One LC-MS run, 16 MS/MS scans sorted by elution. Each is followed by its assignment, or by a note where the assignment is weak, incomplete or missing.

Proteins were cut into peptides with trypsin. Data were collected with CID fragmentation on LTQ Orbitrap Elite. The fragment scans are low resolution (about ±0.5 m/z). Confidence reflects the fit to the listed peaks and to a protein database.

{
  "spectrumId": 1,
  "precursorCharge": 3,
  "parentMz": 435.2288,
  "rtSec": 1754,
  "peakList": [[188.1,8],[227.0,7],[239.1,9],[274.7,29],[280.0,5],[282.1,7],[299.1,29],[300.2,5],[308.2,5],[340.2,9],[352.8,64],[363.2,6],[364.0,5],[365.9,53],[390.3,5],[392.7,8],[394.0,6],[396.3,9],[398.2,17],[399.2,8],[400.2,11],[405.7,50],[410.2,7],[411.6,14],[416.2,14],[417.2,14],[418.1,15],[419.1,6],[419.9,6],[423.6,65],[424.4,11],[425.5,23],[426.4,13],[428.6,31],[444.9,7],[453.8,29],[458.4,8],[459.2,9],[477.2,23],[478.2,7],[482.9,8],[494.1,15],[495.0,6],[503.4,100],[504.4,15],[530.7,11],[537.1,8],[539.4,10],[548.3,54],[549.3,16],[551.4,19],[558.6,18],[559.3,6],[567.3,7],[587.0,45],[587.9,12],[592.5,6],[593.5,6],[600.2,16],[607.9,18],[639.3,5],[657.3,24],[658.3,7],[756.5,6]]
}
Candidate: K(ac)QVSDGVAHIHA (very high, 99%)
Fragment annotation: y2 (227.0) | y3 (340.2) | y4 (477.2) | y4^2 (239.1) | y5 (548.3) | y5^2 (274.7) | y7^2 (352.8) | y8^2 (410.2) | y9^2 (453.8) | y10^2 (503.4) | y11^2 (567.3) | b2 (299.1) | b3 (398.2) | b5 (600.2) | b6 (657.3) | b7 (756.5) | b9^2 (482.9) | b10^2 (539.4) | b11^2 (607.9) | y4-H2O (459.2) | y4 M+1 (478.2) | y5 M+1 (549.3) | b6 M+1 (658.3)

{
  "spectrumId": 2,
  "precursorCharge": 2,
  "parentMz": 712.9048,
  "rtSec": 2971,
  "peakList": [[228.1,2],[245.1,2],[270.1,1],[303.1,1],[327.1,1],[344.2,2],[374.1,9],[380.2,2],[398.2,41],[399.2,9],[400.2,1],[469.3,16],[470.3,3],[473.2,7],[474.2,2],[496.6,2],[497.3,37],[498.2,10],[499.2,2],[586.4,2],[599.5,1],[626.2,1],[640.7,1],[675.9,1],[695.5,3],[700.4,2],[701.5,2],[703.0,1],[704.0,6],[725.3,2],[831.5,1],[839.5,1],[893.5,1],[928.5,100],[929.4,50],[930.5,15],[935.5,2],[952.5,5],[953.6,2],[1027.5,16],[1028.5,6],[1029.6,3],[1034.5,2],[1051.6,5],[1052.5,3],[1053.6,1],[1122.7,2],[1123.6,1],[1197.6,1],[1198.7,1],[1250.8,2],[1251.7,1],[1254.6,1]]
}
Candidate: K(ac)GK(ac)VPMNIVAQR (high, 90%)
Fragment annotation: y2 (303.1) | y3 (374.1) | y4 (473.2) | y5 (586.4) | y6 (700.4) | y8 (928.5) | y9 (1027.5) | b3 (398.2) | b4 (497.3) | b6 (725.3) | b8 (952.5) | b9 (1051.6) | a4 (469.3) | parent-H2O^2 (704.0) | b3 M+1 (399.2) | y4 M+1 (474.2) | b4 M+1 (498.2) | y8 M+1 (929.4) | b8 M+1 (953.6) | y9 M+1 (1028.5) | b9 M+1 (1052.5)

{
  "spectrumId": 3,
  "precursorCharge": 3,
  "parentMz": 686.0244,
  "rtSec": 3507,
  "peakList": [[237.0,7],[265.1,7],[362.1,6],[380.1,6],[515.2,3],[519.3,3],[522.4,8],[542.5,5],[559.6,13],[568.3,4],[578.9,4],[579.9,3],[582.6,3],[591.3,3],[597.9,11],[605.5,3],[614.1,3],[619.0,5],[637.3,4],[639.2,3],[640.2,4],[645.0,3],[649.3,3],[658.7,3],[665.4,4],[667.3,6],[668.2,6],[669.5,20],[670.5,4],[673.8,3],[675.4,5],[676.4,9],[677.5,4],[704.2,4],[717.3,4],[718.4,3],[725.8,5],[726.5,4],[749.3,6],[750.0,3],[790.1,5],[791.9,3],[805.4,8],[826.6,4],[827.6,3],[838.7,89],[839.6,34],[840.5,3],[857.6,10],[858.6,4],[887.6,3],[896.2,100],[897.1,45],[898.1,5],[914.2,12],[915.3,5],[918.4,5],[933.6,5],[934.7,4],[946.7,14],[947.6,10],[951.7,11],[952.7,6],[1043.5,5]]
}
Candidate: YTDPQLTTVRYPIASMAK via the M+1 peak (very high, 99%)
Fragment annotation: y7 (717.3) | y10^2 (568.3) | y11^2 (619.0) | y12^2 (669.5) | y14^2 (790.1) | y15^2 (838.7) | y16^2 (896.2) | y16^3 (597.9) | y17^2 (946.7) | b2 (265.1) | b3 (380.1) | b3-H2O (362.1) | y15^3 or y10-H2O^2 (559.6)

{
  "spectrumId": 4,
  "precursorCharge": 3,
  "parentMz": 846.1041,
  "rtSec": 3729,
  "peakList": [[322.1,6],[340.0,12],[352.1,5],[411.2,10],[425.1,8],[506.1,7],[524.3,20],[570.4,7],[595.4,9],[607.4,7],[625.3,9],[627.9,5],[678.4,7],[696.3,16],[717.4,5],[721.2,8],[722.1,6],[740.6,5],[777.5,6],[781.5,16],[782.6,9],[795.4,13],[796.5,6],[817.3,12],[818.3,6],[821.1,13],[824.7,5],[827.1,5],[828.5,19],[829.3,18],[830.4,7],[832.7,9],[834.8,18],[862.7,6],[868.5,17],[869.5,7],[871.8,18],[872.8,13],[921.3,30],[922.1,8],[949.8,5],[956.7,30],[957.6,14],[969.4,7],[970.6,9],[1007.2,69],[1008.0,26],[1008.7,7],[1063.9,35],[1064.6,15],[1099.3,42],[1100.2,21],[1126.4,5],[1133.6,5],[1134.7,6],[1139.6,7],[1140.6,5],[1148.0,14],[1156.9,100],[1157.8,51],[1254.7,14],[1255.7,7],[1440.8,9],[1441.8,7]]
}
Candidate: SHDALTAVTSLSVDK(ac)TSGEK(ac)HLR (high, 90%)
Fragment annotation: y4 (595.4) | y6 (781.5) | y7 (868.5) | y8 (969.4) | y9 (1139.6) | y9^2 (570.4) | y10 (1254.7) | y10^2 (627.9) | y12 (1440.8) | y12^2 (721.2) | y14^2 (821.1) | y15^2 (871.8) | y16^2 (921.3) | y17^2 (956.7) | y18^2 (1007.2) | y19^2 (1063.9) | y20^2 (1099.3) | y21^2 (1156.9) | y22^3 (817.3) | b4 (411.2) | b5 (524.3) | b6 (625.3) | b7 (696.3) | b8 (795.4) | b16^2 (834.8) | b3-H2O (322.1) | b6-H2O (607.4) | b7-H2O (678.4) | y6 M+1 (782.6) | b8 M+1 (796.5) | y9 M+1 (1140.6) | y10 M+1 (1255.7) | y12 M+1 (1441.8)

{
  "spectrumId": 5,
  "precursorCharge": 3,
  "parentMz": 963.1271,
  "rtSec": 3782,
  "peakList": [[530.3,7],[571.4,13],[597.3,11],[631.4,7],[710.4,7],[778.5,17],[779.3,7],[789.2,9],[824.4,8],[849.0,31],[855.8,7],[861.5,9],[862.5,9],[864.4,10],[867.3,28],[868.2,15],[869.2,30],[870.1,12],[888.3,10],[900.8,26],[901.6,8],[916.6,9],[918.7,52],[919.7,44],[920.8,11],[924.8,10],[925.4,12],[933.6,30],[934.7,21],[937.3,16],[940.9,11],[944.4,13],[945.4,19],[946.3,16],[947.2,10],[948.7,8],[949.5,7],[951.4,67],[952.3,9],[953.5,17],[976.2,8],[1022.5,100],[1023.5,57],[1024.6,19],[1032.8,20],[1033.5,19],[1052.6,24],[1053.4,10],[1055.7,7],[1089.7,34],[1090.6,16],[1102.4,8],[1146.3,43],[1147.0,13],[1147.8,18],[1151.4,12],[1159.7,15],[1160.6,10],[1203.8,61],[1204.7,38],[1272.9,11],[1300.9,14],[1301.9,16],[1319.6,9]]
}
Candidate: STVGHDLNLDVC(cam)SK(ac)C(cam)HPFFTGK(ac)QR (high, 85%)
Fragment annotation: y4 (530.3) | y5 (631.4) | y6 (778.5) | y7 (925.4) | y8 (1022.5) | y9 (1159.7) | y10 (1319.6) | y12^2 (789.2) | y13^2 (869.2) | y14^2 (918.7) | y15^2 (976.2) | y16^2 (1032.8) | y17^2 (1089.7) | y18^2 (1146.3) | y19^2 (1203.8) | y21^2 (1300.9) | b6 (597.3) | b7 (710.4) | b8 (824.4) | b9 (937.3) | b10 (1052.6) | b11 (1151.4) | b16^2 (933.6) | b18^2 (1055.7) | b15-H2O^2 (855.8) | y6 M+1 (779.3) | y8 M+1 (1023.5) | b10 M+1 (1053.4) | y9 M+1 (1160.6)

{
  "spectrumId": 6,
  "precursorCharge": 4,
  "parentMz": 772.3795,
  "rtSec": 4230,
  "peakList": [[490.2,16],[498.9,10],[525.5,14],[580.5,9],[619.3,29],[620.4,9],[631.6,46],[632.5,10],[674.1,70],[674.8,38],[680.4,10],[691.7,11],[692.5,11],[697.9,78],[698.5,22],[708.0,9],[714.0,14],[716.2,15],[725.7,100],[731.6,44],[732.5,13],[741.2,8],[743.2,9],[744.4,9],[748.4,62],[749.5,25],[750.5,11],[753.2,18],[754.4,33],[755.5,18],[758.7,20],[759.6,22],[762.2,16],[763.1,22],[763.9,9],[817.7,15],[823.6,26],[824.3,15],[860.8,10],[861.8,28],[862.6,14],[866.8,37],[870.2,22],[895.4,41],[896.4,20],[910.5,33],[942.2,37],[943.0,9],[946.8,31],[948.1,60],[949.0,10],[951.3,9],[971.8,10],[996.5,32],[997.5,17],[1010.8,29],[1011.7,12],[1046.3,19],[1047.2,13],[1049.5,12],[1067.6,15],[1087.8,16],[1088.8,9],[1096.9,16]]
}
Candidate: TDK(ac)VYYHHTGHIGGIK(ac)QATFEEMIAR (low, 60%)
Fragment annotation: y4 (490.2) | y5 (619.3) | y6 (748.4) | y7 (895.4) | y8 (996.5) | y9 (1067.6) | b16^2 (946.8) | b16^3 (631.6) | b17^2 (1010.8) | b17^3 (674.1) | b18^2 (1046.3) | b18^3 (697.9) | b19^2 (1096.9) | b19^3 (731.6) | b22^3 (866.8) | b23^3 (910.5) | b24^3 (948.1) | y9-H2O (1049.5) | y5 M+1 (620.4) | y6 M+1 (749.5) | y7 M+1 (896.4) | y8 M+1 (997.5)

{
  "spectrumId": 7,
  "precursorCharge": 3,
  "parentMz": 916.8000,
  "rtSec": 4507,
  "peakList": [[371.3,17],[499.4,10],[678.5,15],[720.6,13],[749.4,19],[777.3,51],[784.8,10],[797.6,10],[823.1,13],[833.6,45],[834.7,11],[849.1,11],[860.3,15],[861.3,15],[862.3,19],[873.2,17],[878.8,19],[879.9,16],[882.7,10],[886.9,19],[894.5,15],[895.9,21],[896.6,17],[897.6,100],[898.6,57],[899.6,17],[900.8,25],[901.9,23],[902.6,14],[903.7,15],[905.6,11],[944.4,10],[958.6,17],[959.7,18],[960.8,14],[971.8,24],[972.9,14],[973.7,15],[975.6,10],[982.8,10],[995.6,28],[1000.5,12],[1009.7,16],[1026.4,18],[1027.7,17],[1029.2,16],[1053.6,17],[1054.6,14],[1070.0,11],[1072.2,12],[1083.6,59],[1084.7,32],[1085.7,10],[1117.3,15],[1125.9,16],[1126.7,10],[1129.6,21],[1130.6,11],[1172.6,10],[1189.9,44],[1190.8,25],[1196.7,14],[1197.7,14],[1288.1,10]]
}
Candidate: YFAETTALRPDCAIIGEPTSLQPVR (high, 85%)
Fragment annotation: y3 (371.3) | y4 (499.4) | y8 (897.6) | y10 (1083.6) | y11 (1196.7) | b9 (1053.6) | b13^2 (720.6) | b14^2 (777.3) | b15^2 (833.6) | b21^2 (1125.9) | b22^2 (1189.9) | y8 M+1 (898.6) | b9 M+1 (1054.6) | y10 M+1 (1084.7)

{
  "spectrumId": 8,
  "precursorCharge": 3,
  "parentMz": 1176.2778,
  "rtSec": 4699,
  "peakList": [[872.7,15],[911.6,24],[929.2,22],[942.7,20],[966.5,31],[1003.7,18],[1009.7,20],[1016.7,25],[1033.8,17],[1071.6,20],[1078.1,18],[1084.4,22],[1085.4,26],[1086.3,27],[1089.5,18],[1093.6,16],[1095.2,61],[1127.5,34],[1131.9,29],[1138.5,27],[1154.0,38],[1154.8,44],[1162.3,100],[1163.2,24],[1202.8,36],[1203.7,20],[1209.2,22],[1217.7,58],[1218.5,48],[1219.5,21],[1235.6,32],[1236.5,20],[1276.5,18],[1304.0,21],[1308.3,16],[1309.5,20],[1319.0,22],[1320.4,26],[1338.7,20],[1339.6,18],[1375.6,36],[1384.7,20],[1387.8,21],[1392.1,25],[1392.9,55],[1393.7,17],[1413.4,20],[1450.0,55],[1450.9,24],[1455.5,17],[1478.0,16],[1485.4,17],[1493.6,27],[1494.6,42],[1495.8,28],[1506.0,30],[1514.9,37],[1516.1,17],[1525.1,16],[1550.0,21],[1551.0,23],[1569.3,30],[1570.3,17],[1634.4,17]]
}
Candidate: IEALAEDFSDKHHALFLGRGDQYPIALEGALK via the M+2 peak (high, 90%)
Fragment annotation: y9 (911.6) | y11 (1202.8) | y19^2 (1016.7) | y20^2 (1085.4) | y21^2 (1154.0) | y22^2 (1217.7) | y24^2 (1319.0) | y25^2 (1392.1) | y26^2 (1450.0) | y28^2 (1550.0) | y30^3 (1095.2) | b13 (1493.6) | b21^2 (1162.3) | b28^2 (1569.3) | b12-H2O (1338.7) | y11 M+1 (1203.7) | b12-H2O M+1 (1339.6)

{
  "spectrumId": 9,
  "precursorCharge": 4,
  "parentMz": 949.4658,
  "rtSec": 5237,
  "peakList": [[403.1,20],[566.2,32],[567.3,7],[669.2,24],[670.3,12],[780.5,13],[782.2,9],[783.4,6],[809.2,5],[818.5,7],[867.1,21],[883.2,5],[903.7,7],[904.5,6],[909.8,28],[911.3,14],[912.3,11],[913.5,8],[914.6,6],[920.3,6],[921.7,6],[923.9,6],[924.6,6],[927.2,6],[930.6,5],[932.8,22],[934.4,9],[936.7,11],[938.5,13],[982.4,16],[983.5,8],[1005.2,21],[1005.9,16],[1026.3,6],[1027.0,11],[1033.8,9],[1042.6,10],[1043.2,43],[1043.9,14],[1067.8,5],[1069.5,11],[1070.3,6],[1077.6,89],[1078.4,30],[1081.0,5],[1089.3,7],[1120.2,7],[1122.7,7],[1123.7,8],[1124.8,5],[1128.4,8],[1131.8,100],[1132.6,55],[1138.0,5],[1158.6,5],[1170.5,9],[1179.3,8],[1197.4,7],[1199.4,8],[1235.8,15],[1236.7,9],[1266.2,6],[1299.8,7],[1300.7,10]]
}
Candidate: GLIYNEVHLHAPHAEQLEGFTLQQSAELCYPMR (high, 90%)
Fragment annotation: y3 (403.1) | y4 (566.2) | y5 (669.2) | y6 (782.2) | y7 (911.3) | y8 (982.4) | y9 (1069.5) | y10 (1197.4) | b18^2 (1027.0) | b20^2 (1128.4) | b22^2 (1235.8) | b23^2 (1299.8) | b25^3 (938.5) | b27^3 (1005.2) | b28^3 (1043.2) | b29^3 (1077.6) | b30^3 (1131.8) | b10-H2O (1158.6) | y4 M+1 (567.3) | y5 M+1 (670.3) | y8 M+1 (983.5) | y9 M+1 (1070.3)

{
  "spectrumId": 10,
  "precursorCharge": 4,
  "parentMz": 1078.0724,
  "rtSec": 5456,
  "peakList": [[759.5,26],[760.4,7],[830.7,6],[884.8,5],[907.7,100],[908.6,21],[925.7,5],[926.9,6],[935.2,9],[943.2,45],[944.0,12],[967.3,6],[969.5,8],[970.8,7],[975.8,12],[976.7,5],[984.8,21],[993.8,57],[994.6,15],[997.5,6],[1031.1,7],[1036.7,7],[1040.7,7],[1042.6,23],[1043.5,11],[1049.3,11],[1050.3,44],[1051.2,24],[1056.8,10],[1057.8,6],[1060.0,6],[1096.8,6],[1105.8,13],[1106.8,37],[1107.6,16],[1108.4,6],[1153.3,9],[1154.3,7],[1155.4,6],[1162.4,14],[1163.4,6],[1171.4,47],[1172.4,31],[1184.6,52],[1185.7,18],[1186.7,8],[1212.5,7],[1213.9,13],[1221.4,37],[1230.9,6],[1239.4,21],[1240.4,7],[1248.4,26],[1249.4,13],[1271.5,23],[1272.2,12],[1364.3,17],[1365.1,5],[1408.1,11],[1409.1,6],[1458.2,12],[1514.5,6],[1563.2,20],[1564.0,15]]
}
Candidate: VDRQPYPLSQPLTSGQTVEIITAPGARPNAAWLNFVVSSK via the M+1 peak (very low, 35%) / VDRQPYPLSQPLTSGQTVEIITAPGARPNAAWLN(deam)FVVSSK (very low, 30%) / VDRQPYPLSQPLTSGQTVEIITAPGARPN(deam)AAWLNFVVSSK (very low, 20%)
Deamidation and a 13C precursor both add about 1 Da.
Fragment annotation, assuming the first: y15^2 (830.7) | y17^2 (907.7) | y18^2 (943.2) | y19^2 (993.8) | y20^2 (1050.3) | y21^2 (1106.8) | y22^2 (1171.4) | y24^2 (1271.5) | y28^2 (1458.2) | y29^2 (1514.5) | y30^2 (1563.2) | b6 (759.5) | b8 (969.5) | b10 (1184.6) | b17^2 (935.2) | b18^2 (984.8) | b19^2 (1049.3) | b20^2 (1105.8) | b23^2 (1248.4) | b21-H2O^2 (1153.3) | b21^2 or y22-H2O^2 (1162.4) | b6 M+1 (760.4) | b10 M+1 (1185.7)

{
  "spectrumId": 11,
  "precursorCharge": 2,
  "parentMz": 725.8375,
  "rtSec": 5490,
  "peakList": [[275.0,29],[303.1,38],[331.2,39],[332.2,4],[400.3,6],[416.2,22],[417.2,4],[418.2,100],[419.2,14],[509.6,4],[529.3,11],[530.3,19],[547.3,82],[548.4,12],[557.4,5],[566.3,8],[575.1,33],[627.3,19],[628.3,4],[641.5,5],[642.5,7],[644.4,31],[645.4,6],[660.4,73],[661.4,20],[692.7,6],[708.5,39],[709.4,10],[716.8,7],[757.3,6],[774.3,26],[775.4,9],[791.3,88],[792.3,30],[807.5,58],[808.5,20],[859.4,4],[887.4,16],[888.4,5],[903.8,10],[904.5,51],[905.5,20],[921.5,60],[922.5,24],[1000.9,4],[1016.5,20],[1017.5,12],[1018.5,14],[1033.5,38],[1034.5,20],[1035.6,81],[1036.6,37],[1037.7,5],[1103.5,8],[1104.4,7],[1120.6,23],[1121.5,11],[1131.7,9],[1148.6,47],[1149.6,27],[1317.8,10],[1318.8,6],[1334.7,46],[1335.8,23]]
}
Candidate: DANDMLDQLSAEK via the M+1 peak (low, 40%) / DANDMLDQ(deam)LSAEK (low, 40%) / DAN(deam)DMLDQLSAEK (very low, 5%)
Deamidation and a 13C precursor both add about 1 Da.
Fragment annotation, assuming the first: y10 (1149.6) | y12 (1334.7) | b4 (416.2) | b6 (660.4) | b7 (775.4) | b9 (1016.5) | b10 (1103.5) | y10-H2O (1131.7) | b5-H2O (529.3) | b5-NH3 (530.3) | b7-H2O (757.3) | b5 or y5 (547.3) | b6 M+1 (661.4) | b9 M+1 (1017.5) | b10 M+1 (1104.4) | y12 M+1 (1335.8)

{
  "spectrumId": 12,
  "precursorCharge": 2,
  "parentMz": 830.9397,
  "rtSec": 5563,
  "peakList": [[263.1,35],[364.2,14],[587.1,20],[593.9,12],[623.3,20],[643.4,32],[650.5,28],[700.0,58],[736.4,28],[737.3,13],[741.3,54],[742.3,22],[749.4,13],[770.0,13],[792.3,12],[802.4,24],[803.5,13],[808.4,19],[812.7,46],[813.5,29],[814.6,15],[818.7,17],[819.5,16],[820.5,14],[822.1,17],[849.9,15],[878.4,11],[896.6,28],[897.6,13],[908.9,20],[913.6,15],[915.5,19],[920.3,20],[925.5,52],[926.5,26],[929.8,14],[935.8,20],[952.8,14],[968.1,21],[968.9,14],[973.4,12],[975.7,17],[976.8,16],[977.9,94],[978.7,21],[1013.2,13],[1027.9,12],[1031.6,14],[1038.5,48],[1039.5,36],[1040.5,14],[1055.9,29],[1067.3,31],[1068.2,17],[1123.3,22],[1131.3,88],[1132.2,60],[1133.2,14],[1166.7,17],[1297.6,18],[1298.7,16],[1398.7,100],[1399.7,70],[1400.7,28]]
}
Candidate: LRGDEAVALLQMTPF (very high, 99%)
Fragment annotation: y2 (263.1) | y3 (364.2) | y5 (623.3) | y6 (736.4) | y8 (920.3) | b7 (741.3) | b9 (925.5) | b10 (1038.5) | b11 (1166.7) | b12 (1297.6) | b13 (1398.7) | b13^2 (700.0) | parent-H2O^2 (822.1) | y6 M+1 (737.3) | b7 M+1 (742.3) | b9 M+1 (926.5) | b10 M+1 (1039.5) | b12 M+1 (1298.7) | b13 M+1 (1399.7)

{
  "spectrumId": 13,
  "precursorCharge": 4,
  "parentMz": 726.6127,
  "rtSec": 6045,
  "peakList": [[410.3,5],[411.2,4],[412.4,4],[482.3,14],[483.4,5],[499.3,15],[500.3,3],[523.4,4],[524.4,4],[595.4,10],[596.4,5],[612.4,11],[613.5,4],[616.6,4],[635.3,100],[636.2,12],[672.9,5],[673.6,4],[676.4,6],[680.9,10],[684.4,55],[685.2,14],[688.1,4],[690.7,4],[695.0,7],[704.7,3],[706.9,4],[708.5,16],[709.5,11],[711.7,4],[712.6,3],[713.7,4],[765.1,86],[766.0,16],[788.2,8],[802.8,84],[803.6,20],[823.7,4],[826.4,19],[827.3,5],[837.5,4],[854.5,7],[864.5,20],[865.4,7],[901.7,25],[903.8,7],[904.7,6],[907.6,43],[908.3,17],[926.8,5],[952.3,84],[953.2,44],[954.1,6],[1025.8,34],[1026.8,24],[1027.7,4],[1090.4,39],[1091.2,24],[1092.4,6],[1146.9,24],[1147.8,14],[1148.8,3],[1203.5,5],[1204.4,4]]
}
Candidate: ALENALLEFPGCAMVISHDRWFLDR (very high, 99%)
Fragment annotation: y10^2 (672.9) | y12^2 (788.2) | y16^2 (952.3) | y16^3 (635.3) | y17^2 (1025.8) | y17^3 (684.4) | y18^2 (1090.4) | y19^2 (1146.9) | y19^3 (765.1) | y20^3 (802.8) | y22^3 (864.5) | y23^3 (907.6) | b5 (499.3) | b6 (612.4) | b8 (854.5) | b4-H2O (410.3) | b5-NH3 (482.3) | b6-NH3 (595.4) | b7-NH3 (708.5) | a8 or y21^3 (826.4) | b5-NH3 M+1 (483.4) | b5 M+1 (500.3) | b6-NH3 M+1 (596.4) | b6 M+1 (613.5)

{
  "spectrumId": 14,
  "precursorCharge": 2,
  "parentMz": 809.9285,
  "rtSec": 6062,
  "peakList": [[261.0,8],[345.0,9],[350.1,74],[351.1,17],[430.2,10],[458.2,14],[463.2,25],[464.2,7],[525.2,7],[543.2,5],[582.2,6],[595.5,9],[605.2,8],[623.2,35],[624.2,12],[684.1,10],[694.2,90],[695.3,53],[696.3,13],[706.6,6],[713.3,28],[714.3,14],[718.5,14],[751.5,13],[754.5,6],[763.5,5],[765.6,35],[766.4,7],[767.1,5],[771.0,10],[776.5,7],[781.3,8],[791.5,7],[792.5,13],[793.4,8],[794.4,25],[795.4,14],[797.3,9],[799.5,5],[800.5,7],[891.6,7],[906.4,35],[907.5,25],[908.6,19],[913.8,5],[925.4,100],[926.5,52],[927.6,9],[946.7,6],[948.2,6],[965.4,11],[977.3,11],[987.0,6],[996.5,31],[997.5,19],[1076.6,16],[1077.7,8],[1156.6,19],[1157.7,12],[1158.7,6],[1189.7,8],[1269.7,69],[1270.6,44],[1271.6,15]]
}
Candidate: SK(ac)GDLGLVIAC(cam)LPYA (very high, 99%)
Fragment annotation: y3 (350.1) | y4 (463.2) | y5 (623.2) | y6 (694.2) | y8 (906.4) | y10 (1076.6) | y11 (1189.7) | b4 (430.2) | b5 (543.2) | b7 (713.3) | b9 (925.4) | b10 (996.5) | b11 (1156.6) | b12 (1269.7) | b14^2 (765.6) | y5-H2O (605.2) | b5-H2O (525.2) | b6-H2O (582.2) | b8-H2O (794.4) | y3 M+1 (351.1) | y4 M+1 (464.2) | y5 M+1 (624.2) | y6 M+1 (695.3) | b7 M+1 (714.3) | b9 M+1 (926.5) | b10 M+1 (997.5) | y10 M+1 (1077.7) | b11 M+1 (1157.7) | b12 M+1 (1270.6)

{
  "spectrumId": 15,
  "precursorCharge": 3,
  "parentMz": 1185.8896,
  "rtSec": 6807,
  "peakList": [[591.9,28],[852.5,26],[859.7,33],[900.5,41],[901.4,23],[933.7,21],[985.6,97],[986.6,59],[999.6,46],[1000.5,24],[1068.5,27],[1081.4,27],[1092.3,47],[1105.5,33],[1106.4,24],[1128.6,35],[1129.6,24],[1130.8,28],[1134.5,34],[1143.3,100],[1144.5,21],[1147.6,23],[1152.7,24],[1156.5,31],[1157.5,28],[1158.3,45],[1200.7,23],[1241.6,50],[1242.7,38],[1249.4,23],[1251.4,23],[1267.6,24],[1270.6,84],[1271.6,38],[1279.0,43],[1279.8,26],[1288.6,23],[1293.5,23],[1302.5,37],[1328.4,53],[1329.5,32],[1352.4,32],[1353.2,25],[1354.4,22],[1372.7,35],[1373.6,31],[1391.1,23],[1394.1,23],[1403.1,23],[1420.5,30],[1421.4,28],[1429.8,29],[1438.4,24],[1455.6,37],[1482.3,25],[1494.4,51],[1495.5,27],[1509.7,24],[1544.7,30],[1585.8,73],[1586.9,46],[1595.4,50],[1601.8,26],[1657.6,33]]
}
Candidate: LQLGGVFHMATDWEPYAEHMLEVMSSIDGYK via the M+1 peak (high, 90%) / LKLGGVFHMATDWEPYAEHMLEVMSSLDGYK via the M+1 peak (very low, 5%)
More than one sequence is compatible with the scan.
Fragment annotation, assuming the first: y8 (900.5) | y9 (999.6) | y10 (1128.6) | y11 (1241.6) | y12 (1372.7) | y13 (1509.7) | y17^2 (985.6) | y19^2 (1143.3) | y20^2 (1200.7) | y21^2 (1251.4) | y23^2 (1352.4) | y24^2 (1420.5) | y25^2 (1494.4) | y29^2 (1657.6) | y29^3 (1105.5) | b8 (852.5) | b12 (1270.6) | b14 (1585.8) | b19^2 (1092.3) | b22^2 (1279.0) | b23^2 (1328.4) | b24^2 (1394.1) | y8 M+1 (901.4) | y9 M+1 (1000.5) | y10 M+1 (1129.6) | y11 M+1 (1242.7) | b12 M+1 (1271.6) | y12 M+1 (1373.6) | b14 M+1 (1586.9)

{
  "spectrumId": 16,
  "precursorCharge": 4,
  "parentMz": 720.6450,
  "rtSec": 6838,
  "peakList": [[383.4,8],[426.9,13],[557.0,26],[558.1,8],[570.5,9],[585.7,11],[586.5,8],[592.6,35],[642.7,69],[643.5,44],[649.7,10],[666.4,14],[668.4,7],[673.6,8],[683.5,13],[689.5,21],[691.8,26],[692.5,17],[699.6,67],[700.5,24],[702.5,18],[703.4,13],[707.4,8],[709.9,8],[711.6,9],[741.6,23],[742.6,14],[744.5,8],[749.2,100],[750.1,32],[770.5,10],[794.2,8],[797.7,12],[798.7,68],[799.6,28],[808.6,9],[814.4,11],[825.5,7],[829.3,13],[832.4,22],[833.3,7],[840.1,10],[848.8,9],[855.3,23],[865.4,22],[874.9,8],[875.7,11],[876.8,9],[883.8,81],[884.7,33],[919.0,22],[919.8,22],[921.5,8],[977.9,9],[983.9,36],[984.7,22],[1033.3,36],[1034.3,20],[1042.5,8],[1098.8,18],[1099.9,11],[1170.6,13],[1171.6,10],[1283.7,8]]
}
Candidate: VGEVANLMVEAGLVVLTAFISPHRAER via the M+1 peak (very high, 99%)
Fragment annotation: y5 (668.4) | y6^2 (383.4) | y7^2 (426.9) | y9^2 (557.0) | y10^2 (592.6) | y12^2 (699.6) | y13^2 (749.2) | y14^2 (798.7) | y15^2 (855.3) | y16^2 (883.8) | y17^2 (919.0) | y18^2 (983.9) | y19^2 (1033.3) | y20^2 (1098.8) | y22^3 (808.6) | y23^3 (832.4) | y24^3 (865.4) | b8 (814.4) | b10 (1042.5) | b12 (1170.6) | b13 (1283.7) | b14^2 (691.8) | b15^2 (741.6) | b17^2 (848.8) | b7-NH3 (666.4) | y15^3 or b6 (570.5) | b13^2 or y11^2 (642.7) | b12 M+1 (1171.6)